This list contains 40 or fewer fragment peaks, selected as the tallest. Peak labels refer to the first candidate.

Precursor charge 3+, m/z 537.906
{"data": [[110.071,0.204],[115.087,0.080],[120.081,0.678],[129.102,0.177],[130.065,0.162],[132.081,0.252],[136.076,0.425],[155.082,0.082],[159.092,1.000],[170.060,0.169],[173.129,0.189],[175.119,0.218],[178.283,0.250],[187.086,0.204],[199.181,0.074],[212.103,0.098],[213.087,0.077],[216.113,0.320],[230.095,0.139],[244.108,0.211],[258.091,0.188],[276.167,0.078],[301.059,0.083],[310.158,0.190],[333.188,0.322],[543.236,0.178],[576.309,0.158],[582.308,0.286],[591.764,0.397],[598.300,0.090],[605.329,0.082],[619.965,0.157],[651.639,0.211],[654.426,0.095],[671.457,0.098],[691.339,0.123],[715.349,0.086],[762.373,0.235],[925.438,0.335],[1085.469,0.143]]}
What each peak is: 175.119 [y1], 276.167 [y2], 333.188 [y3], 576.309 [y5], 691.339 [y6], 762.373 [y7], 925.438 [y8], 1085.469 [y9], 543.236 [y9²⁺], 591.764 [y10²⁺], 244.108 [b2], 216.113 [a2], 230.095 [int(PC[Carbamidomethyl]-CO)], 258.091 [int(PC[Carbamidomethyl])], 136.076 [immonium Y], 159.092 [immonium W]
First choice: GWWPC[Carbamidomethyl]YADKDGTR
Match probability: 99%
Alternative assignments: -
Modifications: carbamidomethylation on C5
Chemical formula: C72H98N20O21S
Calculated mass: 1610.6936 Da
Backbone bonds with an ion: 10 of 12
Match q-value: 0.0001
Source protein: Myoferlin (Myof, Q69ZN7)
Protein positions: 1935-1947
Measured neutral mass: 1610.696 Da
Order taken from the database: G1-W2, K9-D10

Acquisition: Sample: Mus musculus. enzyme=trypsin. Peptides were fragmented with HCD and the spectra were recorded on LTQ Orbitrap.